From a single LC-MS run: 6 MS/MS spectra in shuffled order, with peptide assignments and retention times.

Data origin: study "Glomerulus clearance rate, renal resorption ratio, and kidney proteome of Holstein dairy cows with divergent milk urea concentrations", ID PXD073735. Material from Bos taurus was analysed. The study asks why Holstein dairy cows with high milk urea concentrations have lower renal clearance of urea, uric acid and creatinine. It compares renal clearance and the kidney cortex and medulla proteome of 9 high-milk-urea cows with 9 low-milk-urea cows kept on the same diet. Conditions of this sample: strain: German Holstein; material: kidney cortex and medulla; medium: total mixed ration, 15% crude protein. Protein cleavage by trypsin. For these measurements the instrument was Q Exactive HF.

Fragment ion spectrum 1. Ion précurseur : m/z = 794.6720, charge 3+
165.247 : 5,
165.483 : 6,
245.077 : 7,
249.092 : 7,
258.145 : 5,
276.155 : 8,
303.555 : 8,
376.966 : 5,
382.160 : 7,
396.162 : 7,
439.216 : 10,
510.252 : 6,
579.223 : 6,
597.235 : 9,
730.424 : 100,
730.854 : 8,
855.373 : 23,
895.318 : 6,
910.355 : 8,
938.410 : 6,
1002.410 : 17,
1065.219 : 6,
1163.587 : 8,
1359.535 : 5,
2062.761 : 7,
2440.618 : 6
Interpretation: M[+15.9949]TFSNPSELDELM[+15.9949]SEEAYEK [0.99]
What each peak is:
ion	m/z
b2	249.092
y2-H2O	258.145
y2	276.155
b3	396.162
y3	439.216
y4	510.252
b5-H2O	579.223
b5	597.235
y7	855.373
b8	910.355
y8-CH4SO	938.410
y8	1002.410
y11	1359.535
Recorded at 64.2 min

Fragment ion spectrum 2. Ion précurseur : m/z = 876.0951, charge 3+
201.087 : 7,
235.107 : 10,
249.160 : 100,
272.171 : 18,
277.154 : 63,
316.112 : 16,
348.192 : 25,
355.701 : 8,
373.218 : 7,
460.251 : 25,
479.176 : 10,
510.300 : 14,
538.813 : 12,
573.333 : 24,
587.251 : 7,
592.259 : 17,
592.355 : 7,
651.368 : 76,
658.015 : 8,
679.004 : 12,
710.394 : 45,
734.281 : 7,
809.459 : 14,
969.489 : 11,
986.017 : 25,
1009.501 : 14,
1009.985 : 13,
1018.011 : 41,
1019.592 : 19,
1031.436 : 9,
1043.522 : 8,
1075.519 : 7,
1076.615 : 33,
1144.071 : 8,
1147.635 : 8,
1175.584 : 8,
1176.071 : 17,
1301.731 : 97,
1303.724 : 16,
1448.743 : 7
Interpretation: IYAEDPNNNFM[+15.9949]PGAGPLVHLSTPR [0.99]
What each peak is:
ion	m/z
int AE	201.087
int YA	235.107
a2	249.160
y2	272.171
b2	277.154
int AED	316.112
b3	348.192
y6^2+	355.701
y3	373.218
y4	460.251
int YAED	479.176
y9^2+	510.300
y10^2+	538.813
y5	573.333
b5	592.259
y13^2+	651.368
y6	710.394
y7	809.459
y18^2+	969.489
y19-CH4SO^2+	986.017
y19-NH3^2+	1009.501
y19^2+	1018.011
y9	1019.592
b9	1031.436
y20-CH4SO^2+	1043.522
y20^2+	1075.519
y10	1076.615
y13	1301.731
Recorded at 73.5 min

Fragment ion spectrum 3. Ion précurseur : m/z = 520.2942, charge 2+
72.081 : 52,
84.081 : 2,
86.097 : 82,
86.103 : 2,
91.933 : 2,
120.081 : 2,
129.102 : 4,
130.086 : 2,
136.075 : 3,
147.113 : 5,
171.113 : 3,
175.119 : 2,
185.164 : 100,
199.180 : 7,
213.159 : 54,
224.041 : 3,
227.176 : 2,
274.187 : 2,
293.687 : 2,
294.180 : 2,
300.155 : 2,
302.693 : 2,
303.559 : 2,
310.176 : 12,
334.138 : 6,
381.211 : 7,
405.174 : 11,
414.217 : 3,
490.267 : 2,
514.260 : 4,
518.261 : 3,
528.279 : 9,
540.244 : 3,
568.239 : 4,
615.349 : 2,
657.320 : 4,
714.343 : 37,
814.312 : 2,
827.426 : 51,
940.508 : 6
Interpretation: VLIGEFAYK [0.99]
What each peak is:
ion	m/z
imm. V	72.081
imm. K-NH3	84.081
imm. L/I	86.097
imm. F	120.081
y1-H2O	129.102
y1-NH3	130.086
imm. Y	136.075
y1	147.113
int IG	171.113
a2	185.164
int LI-CO	199.180
b2	213.159
int LI	227.176
int IGE	300.155
y2	310.176
int GEF	334.138
y3	381.211
int GEFA	405.174
y7^2+	414.217
y4	528.279
y5	657.320
y6	714.343
y7	827.426
y8	940.508
Recorded at 64.2 min

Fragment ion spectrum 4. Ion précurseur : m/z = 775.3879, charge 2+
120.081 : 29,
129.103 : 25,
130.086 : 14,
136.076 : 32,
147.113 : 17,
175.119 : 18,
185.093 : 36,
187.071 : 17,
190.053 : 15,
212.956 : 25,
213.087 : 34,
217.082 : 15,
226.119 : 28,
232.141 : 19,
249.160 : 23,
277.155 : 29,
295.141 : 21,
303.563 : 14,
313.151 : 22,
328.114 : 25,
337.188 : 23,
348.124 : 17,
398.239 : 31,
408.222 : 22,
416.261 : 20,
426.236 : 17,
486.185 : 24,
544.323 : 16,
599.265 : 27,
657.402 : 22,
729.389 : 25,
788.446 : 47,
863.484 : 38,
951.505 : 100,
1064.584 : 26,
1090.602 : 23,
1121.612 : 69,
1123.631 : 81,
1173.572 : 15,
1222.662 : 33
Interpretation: DPDTGLYMLQLAGR [0.99]
What each peak is:
ion	m/z
imm. Y	136.076
y1	175.119
a2	185.093
b2	213.087
int DT	217.082
y2	232.141
int LY-CO	249.160
int LY	277.155
b3	328.114
y4	416.261
b5	486.185
y5	544.323
b6	599.265
y6	657.402
y7	788.446
y8	951.505
y9	1064.584
y10	1121.612
y11	1222.662
Recorded at 80.0 min

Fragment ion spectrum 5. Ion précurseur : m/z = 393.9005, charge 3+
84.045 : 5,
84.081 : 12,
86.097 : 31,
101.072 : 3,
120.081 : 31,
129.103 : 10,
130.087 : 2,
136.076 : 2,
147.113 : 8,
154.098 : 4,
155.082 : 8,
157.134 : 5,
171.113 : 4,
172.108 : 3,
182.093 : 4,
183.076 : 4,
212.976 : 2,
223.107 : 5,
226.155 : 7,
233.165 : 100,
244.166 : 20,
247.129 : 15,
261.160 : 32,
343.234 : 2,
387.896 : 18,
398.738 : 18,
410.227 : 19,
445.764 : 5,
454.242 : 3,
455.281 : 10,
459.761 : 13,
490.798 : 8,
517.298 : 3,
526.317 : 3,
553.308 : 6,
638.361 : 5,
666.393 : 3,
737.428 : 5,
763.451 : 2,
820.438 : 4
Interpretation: QAALARPEVPK [0.99]
What each peak is:
ion	m/z
imm. E-H2O	84.045
imm. K-NH3	84.081
imm. L/I	86.097
a1	101.072
y1-H2O	129.103
y1-NH3	130.087
y1	147.113
a2	172.108
b2-H2O	182.093
b2-NH3	183.076
y2-H2O	226.155
y2	244.166
y3	343.234
prec-H2O^3+	387.896
y7^2+	398.738
b8-H2O^2+	410.227
int ARPE	454.242
y8^2+	455.281
b9-H2O^2+	459.761
y9^2+	490.798
b10^2+	517.298
y10^2+	526.317
b8-NH3	820.438
Recorded at 33.5 min

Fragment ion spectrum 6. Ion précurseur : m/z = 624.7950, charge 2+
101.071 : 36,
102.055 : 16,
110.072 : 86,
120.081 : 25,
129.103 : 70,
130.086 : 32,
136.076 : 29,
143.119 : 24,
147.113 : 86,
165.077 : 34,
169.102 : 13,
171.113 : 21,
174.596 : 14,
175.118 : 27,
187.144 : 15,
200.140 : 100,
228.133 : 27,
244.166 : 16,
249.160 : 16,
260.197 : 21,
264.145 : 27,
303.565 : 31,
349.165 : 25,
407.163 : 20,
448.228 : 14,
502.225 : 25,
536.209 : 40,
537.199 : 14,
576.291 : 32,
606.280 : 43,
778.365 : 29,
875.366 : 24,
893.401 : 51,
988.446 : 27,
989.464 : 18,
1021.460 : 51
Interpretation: NLQDAMQVC[+71.0371]R [0.99]
What each peak is:
ion	m/z
imm. Q	101.071
y1	175.118
a2	200.140
b2	228.133
y2	349.165
y3	448.228
y8-H2O^2+	502.225
y4	576.291
y6	778.365
y7	893.401
y8	1021.460
Recorded at 45.6 min